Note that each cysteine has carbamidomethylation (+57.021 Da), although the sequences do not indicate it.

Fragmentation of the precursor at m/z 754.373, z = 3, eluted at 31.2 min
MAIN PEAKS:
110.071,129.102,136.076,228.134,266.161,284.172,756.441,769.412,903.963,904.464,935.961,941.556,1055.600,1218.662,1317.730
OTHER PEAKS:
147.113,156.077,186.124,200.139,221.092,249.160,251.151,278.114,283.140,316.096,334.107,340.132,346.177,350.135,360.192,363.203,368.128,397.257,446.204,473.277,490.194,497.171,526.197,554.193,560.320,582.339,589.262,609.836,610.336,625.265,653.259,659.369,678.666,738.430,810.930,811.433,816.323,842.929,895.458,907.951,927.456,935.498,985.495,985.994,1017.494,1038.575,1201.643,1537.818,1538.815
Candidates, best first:
1) GGIYGEM[Oxidation]GYVYNGKPVYLHK	tentative, 50%
2) GGLYGEM[Oxidation]GYVYNGKPVYLHK	tentative, 50%
Mass alone cannot separate the I and L versions.
Measured neutral mass: 2260.097 Da
Annotation (first sequence):
mz,ion
110.071,imm(H)
129.102,y1-H2O+
136.076,imm(Y)
147.113,y1+
186.124,int GK
200.139,a3+
221.092,int YG
228.134,b3+
251.151,int LH
266.161,y2-H2O+
278.114,int YN
284.172,y2+
316.096,int GEM[Oxidation]-H2O
334.107,int GEM[Oxidation]
350.135,int YGE
360.192,int PVY
368.128,int M[Oxidation]GY
397.257,y3+
473.277,int PVYL
497.171,int YGEM[Oxidation]
560.320,y4+
609.836,y10++
610.336,int PVYLH
659.369,y11++
678.666,y17+++
756.441,y6+
769.412,y13++
810.930,y14-CH4SO++
811.433,y14-CH4SO++ isotope
842.929,y14++
903.963,y16-CH4SO++
904.464,y16-CH4SO++ isotope
927.456,y16-NH3++
935.961,y16++
941.556,y8+
985.495,y17-CH4SO++
985.994,y17-CH4SO++ isotope
1017.494,y17++
1038.575,y9-NH3+
1055.600,y9+
1201.643,y10-NH3+
1218.662,y10+
1317.730,y11+
1537.818,y13+
1538.815,y13+ isotope

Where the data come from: Sample origin: Prevotella intermedia ATCC 25611 = DSM 20706. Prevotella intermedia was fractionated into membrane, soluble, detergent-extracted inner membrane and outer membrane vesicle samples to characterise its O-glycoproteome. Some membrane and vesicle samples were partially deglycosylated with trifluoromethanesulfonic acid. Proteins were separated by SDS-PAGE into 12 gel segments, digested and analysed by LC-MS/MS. Experimental condition: strain: ATCC 25611. The protease used was trypsin. What were the spectra measured on? Orbitrap Fusion Lumos.